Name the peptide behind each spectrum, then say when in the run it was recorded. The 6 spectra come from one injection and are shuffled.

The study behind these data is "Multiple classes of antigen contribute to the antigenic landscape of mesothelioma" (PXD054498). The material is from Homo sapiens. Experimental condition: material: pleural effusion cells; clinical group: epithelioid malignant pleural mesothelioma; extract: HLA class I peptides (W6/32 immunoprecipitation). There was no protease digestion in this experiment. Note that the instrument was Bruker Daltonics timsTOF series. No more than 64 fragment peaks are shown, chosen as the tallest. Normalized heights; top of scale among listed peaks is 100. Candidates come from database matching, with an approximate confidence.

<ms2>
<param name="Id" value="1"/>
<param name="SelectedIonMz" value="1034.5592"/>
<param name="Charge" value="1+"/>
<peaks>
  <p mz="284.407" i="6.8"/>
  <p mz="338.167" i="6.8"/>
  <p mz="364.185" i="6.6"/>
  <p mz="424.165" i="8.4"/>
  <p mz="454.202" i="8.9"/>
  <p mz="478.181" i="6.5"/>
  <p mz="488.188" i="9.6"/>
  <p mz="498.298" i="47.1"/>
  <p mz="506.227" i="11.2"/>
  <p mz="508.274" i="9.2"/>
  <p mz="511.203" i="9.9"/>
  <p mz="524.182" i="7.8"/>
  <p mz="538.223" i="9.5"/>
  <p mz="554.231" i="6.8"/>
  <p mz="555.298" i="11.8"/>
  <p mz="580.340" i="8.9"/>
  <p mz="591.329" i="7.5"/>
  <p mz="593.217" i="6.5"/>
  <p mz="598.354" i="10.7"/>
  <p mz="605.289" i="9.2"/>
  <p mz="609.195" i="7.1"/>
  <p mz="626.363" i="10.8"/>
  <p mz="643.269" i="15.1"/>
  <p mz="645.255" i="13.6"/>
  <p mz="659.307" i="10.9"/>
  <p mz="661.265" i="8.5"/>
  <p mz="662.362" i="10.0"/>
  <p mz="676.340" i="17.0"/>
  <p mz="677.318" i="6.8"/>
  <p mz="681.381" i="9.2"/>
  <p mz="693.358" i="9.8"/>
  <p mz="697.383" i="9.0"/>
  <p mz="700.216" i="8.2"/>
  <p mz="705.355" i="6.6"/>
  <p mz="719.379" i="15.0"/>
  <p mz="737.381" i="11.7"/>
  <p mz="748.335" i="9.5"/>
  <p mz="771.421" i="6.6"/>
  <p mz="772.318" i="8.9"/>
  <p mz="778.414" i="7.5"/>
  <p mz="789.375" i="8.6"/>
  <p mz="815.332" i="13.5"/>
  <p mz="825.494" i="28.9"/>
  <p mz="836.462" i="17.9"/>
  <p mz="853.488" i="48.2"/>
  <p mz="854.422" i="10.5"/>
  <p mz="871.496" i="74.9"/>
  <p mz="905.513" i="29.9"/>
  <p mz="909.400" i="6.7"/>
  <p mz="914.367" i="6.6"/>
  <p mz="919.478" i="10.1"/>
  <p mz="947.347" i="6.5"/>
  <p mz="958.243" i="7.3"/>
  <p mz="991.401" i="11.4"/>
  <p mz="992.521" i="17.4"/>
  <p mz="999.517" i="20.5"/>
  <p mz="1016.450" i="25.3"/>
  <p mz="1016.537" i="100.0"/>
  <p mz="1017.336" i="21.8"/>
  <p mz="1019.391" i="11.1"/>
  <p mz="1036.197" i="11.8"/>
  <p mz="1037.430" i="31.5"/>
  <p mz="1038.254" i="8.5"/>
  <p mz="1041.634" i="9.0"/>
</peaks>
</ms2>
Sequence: EVIRQAGVY
Confidence in the match: 99%
Lower-ranked matches: none in contention
Peak annotations: 1016.537 is p-H2O | 853.488 is b8 | 498.298 is b4 | 905.513 is y8 | 825.494 is a8 | 836.462 is b8-NH3 | 676.340 is y6-NH3 | 737.381 is b7-NH3 | 626.363 is b5 | 598.354 is a5 | 693.358 is y6 | 697.383 is b6 | 338.167 is y3
Recorded at 15.3 min

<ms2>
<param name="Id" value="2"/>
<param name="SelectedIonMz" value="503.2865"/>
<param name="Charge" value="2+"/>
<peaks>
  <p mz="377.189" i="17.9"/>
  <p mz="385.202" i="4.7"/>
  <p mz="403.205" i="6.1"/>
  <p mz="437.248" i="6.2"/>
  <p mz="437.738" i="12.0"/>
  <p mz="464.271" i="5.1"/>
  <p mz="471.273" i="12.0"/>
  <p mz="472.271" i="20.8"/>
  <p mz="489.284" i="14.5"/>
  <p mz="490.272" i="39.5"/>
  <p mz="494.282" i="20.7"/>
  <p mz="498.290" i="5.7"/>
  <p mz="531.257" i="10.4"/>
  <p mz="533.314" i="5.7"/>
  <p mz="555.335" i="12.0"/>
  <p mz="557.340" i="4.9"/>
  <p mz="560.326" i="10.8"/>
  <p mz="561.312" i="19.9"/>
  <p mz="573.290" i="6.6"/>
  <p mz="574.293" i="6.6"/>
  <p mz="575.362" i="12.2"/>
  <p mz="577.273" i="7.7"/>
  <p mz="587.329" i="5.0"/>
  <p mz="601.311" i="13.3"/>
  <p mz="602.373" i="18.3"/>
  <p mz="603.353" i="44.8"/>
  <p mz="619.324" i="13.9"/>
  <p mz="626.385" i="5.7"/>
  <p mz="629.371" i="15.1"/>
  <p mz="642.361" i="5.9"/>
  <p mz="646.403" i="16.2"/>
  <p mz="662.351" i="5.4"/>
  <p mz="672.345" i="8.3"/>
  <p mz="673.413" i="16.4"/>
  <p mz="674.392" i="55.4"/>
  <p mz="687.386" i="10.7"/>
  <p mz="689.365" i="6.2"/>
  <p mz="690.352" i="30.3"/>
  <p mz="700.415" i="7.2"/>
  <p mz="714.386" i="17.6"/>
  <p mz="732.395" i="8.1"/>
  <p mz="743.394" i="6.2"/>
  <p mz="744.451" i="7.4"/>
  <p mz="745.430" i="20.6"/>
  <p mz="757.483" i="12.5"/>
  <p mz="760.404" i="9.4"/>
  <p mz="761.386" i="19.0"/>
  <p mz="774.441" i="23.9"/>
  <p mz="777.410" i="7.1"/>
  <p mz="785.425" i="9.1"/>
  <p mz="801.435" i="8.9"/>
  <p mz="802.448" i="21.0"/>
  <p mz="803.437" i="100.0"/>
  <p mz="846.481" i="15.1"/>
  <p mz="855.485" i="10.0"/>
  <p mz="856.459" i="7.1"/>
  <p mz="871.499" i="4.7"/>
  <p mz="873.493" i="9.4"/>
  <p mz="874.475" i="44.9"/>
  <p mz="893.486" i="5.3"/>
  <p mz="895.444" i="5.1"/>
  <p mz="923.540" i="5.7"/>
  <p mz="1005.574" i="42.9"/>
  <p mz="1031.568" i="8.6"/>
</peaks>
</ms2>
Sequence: [-17.0265]-QHKLLAEAL
Confidence in the match: 99%
Lower-ranked matches: none in contention
Peak annotations: 803.437 is b7 | 674.392 is b6 | 874.475 is b8 | 603.353 is b5 | 1005.574 is p | 490.272 is b4 | 472.271 is b4-H2O | 494.282 is p-H2O++ | 377.189 is b3 | 646.403 is a6 | 629.371 is y6 | 846.481 is a8 | 757.483 is y7 | 575.362 is a5 | 437.738 is b8++ | 785.425 is b7-H2O | 856.459 is b8-H2O | 403.205 is y4 | 498.290 is y5-H2O | 385.202 is y4-H2O
Recorded at 25.3 min

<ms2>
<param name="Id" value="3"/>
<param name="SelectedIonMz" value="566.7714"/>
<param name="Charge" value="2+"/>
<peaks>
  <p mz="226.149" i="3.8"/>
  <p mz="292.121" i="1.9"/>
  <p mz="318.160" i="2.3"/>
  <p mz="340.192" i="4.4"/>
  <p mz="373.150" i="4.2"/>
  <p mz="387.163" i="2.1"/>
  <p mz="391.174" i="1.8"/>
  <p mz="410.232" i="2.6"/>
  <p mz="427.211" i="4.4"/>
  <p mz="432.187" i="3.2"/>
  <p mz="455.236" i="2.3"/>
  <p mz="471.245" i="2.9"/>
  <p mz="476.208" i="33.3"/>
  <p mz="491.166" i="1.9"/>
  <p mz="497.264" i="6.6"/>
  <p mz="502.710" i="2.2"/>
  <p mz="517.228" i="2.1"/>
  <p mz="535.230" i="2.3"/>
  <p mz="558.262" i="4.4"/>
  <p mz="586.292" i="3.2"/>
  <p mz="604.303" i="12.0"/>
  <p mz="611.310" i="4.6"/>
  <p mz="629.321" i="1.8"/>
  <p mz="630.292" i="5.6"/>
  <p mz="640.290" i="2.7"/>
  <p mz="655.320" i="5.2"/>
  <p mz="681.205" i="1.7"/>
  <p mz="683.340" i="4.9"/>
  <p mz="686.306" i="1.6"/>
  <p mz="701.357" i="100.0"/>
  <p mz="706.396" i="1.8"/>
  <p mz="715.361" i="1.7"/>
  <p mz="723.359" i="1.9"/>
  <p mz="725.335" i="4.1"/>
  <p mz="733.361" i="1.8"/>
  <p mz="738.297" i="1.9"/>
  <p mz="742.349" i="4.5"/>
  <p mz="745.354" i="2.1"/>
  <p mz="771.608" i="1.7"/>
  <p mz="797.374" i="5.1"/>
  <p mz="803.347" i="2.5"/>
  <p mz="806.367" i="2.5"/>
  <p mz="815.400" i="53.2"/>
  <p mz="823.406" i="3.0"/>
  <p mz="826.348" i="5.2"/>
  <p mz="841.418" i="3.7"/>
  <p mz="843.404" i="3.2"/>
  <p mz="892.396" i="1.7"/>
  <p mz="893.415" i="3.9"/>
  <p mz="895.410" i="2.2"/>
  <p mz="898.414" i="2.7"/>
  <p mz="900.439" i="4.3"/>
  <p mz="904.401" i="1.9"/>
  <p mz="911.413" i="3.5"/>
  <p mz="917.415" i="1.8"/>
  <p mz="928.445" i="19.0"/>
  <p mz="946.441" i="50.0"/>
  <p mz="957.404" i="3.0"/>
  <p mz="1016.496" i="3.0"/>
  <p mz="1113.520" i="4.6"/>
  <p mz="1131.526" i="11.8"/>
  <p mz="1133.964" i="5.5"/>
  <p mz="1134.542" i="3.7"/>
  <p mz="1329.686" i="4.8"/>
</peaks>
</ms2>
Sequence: SVMNPKPSSW
Confidence in the match: 99%
Lower-ranked matches: none in contention
Peak annotations: 701.357 is y6 | 815.400 is y7 | 946.441 is y8 | 476.208 is y4 | 928.445 is b9 | 604.303 is y5 | 497.264 is internal PKPSS | 797.374 is y7-H2O | 683.340 is y6-H2O | 340.192 is internal NPK | 558.262 is p-NH3++ | 226.149 is internal PK | 841.418 is b8 | 911.413 is b9-NH3 | 432.187 is b4 | 586.292 is y5-H2O | 823.406 is b8-H2O | 410.232 is internal PKPS | 292.121 is y2
Recorded at 20.5 min

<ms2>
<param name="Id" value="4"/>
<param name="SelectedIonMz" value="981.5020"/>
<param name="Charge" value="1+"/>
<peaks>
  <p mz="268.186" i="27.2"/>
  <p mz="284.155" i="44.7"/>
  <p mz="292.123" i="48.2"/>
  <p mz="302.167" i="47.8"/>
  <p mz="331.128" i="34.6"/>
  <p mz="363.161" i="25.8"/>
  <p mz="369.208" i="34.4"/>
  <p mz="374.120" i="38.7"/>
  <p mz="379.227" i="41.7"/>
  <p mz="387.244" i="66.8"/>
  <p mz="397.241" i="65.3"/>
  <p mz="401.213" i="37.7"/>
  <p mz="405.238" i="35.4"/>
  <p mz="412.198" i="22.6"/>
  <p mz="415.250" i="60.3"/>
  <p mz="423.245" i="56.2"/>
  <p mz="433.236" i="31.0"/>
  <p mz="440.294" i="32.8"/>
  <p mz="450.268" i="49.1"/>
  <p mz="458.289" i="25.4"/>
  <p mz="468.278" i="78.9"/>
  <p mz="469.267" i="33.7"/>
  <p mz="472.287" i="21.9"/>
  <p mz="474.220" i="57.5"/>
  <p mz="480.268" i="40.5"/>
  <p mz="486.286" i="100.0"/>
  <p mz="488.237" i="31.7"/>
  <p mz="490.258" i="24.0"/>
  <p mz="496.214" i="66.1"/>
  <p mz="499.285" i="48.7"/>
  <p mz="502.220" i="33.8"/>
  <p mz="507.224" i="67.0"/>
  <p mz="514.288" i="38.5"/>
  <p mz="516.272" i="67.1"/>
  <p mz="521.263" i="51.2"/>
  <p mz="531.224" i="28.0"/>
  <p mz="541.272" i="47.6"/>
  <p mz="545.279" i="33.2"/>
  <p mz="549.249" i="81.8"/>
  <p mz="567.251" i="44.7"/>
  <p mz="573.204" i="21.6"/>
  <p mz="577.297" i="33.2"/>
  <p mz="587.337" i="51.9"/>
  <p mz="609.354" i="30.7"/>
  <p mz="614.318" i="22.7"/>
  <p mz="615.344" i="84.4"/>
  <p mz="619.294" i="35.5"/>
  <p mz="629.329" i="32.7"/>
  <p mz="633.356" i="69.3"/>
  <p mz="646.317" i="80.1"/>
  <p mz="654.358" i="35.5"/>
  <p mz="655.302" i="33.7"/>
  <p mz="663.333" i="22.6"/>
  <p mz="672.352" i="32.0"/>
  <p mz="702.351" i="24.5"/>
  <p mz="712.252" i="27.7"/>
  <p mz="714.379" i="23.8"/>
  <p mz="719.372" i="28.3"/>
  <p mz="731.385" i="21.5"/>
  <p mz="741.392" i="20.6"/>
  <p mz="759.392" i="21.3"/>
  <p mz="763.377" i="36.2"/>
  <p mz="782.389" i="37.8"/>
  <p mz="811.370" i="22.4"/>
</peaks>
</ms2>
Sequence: TVTIAFGSW
Confidence in the match: 99%
Lower-ranked matches: none in contention
Peak annotations: 486.286 is b5 | 615.344 is b6-H2O | 468.278 is b5-H2O | 633.356 is b6 | 496.214 is y4 | 397.241 is b4-H2O | 415.250 is b4 | 292.123 is y2 | 302.167 is b3 | 567.251 is y5 | 763.377 is y7-H2O | 433.236 is internal TIAF | 363.161 is internal AFGS | 458.289 is a5 | 759.392 is b8-H2O
Recorded at 53.1 min

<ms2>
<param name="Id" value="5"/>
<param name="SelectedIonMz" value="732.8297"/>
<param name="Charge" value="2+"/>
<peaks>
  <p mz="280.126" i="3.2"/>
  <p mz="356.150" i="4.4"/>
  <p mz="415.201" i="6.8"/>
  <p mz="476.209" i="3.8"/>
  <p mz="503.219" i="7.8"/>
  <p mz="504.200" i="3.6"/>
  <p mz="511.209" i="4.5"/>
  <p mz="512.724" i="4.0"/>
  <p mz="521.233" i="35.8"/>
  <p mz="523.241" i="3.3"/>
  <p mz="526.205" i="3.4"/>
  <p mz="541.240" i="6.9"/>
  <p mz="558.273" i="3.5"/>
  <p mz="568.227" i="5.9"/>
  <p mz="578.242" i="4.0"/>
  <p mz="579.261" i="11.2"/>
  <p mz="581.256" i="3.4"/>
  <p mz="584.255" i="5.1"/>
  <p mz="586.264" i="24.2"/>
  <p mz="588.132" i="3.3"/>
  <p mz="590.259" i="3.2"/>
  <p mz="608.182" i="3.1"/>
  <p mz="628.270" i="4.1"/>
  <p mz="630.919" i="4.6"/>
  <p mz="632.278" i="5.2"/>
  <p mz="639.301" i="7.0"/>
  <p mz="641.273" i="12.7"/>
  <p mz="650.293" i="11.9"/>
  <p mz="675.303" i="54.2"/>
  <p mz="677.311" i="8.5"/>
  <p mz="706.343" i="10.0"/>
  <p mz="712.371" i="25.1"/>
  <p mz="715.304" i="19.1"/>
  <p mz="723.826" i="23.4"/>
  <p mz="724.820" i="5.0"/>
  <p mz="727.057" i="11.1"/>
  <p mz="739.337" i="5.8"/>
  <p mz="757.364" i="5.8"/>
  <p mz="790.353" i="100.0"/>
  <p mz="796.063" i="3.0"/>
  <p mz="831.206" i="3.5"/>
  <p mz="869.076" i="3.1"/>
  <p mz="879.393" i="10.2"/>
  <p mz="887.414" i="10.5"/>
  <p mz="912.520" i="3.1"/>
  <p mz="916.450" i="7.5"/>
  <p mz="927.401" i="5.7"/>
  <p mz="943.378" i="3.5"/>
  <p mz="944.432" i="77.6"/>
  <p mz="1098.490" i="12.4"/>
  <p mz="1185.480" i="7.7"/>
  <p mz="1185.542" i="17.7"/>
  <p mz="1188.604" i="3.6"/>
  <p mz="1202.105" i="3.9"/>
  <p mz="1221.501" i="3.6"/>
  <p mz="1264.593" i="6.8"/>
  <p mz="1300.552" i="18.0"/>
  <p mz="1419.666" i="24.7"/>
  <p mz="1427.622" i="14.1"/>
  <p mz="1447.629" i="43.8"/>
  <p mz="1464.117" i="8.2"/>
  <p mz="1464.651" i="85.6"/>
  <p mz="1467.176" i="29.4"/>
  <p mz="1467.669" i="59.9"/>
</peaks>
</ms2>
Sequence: SRGGGGNFGPGPGSNF
Confidence in the match: 99%
Lower-ranked matches: none in contention
Peak annotations: 790.353 is b9 | 1464.651 is p | 944.432 is b11 | 675.303 is y7 | 521.233 is y5 | 586.264 is b7 | 723.826 is p-H2O++ | 715.304 is b8-H2O | 1185.542 is b14 | 641.273 is b15-H2O++ | 1098.490 is b13 | 650.293 is b15++ | 887.414 is b10 | 879.393 is y9 | 503.219 is y5-H2O | 541.240 is b13-NH3++ | 415.201 is b5 | 927.401 is b11-NH3 | 584.255 is b14-H2O++ | 356.150 is internal PGSN | 512.724 is b12-NH3++ | 578.242 is y6 | 1221.501 is y14 | 504.200 is y5-NH3 | 558.273 is a7 | 280.126 is y2
Recorded at 19.8 min

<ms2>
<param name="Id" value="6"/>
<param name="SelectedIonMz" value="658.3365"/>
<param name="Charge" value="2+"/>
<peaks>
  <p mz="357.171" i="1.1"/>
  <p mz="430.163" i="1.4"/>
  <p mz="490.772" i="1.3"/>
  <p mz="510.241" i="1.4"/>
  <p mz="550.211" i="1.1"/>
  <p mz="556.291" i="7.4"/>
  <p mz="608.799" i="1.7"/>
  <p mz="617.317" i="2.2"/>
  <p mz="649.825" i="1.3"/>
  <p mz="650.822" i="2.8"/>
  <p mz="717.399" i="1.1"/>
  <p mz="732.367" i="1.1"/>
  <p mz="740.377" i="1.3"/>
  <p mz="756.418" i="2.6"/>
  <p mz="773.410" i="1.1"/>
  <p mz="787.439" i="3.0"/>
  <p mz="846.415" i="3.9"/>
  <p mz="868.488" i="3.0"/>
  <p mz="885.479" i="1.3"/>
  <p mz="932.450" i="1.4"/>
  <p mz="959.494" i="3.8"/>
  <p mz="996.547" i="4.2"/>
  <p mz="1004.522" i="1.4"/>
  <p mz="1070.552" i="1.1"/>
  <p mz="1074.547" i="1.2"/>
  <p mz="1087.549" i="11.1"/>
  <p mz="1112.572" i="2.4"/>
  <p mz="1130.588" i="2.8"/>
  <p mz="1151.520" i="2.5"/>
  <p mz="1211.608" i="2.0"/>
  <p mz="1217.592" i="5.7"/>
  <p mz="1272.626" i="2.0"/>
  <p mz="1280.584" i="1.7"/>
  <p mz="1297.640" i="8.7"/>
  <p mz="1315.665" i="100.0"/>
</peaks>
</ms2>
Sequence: VEQINRKQDW
Confidence in the match: 99%
Lower-ranked matches: none in contention
Peak annotations: 1315.665 is p | 1087.549 is y8 | 556.291 is b9++ | 996.547 is b8 | 846.415 is y6 | 959.494 is y7 | 868.488 is b7 | 608.799 is y9++ | 430.163 is y3-H2O | 649.825 is p-NH3++ | 357.171 is b3 | 732.367 is y5
Recorded at 12.1 min